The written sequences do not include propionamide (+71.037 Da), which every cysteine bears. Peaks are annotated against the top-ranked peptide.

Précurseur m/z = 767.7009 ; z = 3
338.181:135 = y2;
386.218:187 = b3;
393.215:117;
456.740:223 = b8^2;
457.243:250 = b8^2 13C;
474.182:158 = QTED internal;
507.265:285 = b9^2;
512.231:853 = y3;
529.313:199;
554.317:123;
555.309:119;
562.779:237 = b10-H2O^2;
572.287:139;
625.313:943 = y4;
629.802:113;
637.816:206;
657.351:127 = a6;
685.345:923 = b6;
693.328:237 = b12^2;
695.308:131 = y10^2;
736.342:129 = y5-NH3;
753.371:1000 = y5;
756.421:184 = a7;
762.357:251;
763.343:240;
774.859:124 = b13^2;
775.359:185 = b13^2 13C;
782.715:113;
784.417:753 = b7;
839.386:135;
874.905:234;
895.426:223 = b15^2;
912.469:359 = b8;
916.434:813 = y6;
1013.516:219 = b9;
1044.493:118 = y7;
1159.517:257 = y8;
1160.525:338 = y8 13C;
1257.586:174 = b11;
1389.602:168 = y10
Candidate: TQRPAMVQTEDQYQLCYR 99%
Modified residues: only the fixed ones
Chemical formula: C97H153N29O32S2
Theoretical neutral mass: 2300.0678 Da
Bonds covered: 12 of 17
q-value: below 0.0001
From protein: Receptor-type tyrosine-protein phosphatase F (PTPRF, P10586)
Residues whose order the peaks leave open: T1-R3, P4-M6, Y17-R18

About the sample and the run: Species of origin: Homo sapiens. Experimental condition: material: cerebral cortex; clinical group: Alzheimer disease; extract: sarkosyl-insoluble fraction. The digesting enzyme was trypsin. The instrument in this experiment was timsTOF Pro.